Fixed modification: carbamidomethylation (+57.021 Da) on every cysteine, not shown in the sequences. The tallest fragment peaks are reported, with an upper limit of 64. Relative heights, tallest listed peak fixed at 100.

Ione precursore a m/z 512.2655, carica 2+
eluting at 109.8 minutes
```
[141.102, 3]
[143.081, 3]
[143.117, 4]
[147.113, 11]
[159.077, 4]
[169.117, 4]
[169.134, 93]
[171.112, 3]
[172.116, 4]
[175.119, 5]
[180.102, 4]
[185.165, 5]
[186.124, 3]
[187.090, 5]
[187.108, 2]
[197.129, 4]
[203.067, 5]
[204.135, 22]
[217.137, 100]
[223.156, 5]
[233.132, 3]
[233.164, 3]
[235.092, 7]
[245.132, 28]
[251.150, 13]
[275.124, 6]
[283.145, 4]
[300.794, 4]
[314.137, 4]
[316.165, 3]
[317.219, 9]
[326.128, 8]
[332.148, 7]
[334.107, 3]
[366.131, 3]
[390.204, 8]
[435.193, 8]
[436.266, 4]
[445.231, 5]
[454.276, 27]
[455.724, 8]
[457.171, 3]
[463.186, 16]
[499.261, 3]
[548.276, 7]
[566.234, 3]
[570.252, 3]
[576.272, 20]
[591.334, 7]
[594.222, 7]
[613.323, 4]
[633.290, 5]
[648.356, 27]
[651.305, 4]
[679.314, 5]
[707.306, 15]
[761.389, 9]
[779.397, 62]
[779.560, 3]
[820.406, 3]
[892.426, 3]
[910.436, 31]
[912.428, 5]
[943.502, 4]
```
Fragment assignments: 147.113 is y1, 204.135 is y2, 317.219 is y3, 454.276 is y4, 591.334 is y5, 648.356 is y6, 779.397 is y7, 390.204 is y7²⁺, 910.436 is y8, 455.724 is y8²⁺, 245.132 is b2, 570.252 is b5, 707.306 is b6, 186.124 is y2-H2O, 187.108 is y2-NH3, 436.266 is y4-H2O, 316.165 is y6-NH3²⁺, 217.137 is a2, 679.314 is a6, 143.117 is int LG-CO, 171.112 is int LG, 223.156 is int HL-CO, 251.150 is int HL, 275.124 is int HH, 326.128 is int MGH, 332.148 is int GHH, 445.231 is int GHHL, 457.171 is int MMGH, 463.186 is int MGHH
Proposed sequence: IMMGHHLGK
Certainty: 99%
PTMs: none
Elemental formula: C44H74N14O10S2
Theoretical neutral mass: 1022.5154 Da
Share of listed intensity explained: 63%
Peptide ends: one end was not made by the enzyme

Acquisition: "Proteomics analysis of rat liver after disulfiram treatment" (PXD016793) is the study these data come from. The sample comes from Rattus norvegicus. The peptides result from digestion with trypsin. The spectra come from Q Exactive, and fragmentation was by HCD.